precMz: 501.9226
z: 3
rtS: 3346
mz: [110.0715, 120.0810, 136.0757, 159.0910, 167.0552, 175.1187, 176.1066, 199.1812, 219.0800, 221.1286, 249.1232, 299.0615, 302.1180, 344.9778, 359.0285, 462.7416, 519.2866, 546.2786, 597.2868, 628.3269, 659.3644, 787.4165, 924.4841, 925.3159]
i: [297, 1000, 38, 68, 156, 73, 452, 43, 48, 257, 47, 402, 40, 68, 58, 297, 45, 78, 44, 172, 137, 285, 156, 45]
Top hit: FTSMIHQINAWR
ID confidence: 99%
PTMs: none
Formula: C68H102N20O17S
Monoisotopic mass: 1502.7453 Da
Neutral mass: 1502.746 Da
Residues the ladder does not order: F1-T2, S3-M4, N9-W11
Annotation: 110.0715 imm H, 120.0810 imm F, 159.0910 imm W, 175.1187 y1, 219.0800 internal SM, 221.1286 a2, 249.1232 b2, 462.7416 y7^2, 519.2866 y8^2, 546.2786 y4, 628.3269 y10^2, 659.3644 y5, 787.4165 y6, 924.4841 y7

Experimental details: Experimental condition: organism: Medusavirus; material: purified virus particles; extract: whole virion proteins, tryptic digest; genome: AP018495. The digestion used trypsin. MS/MS acquired on Q Exactive Plus.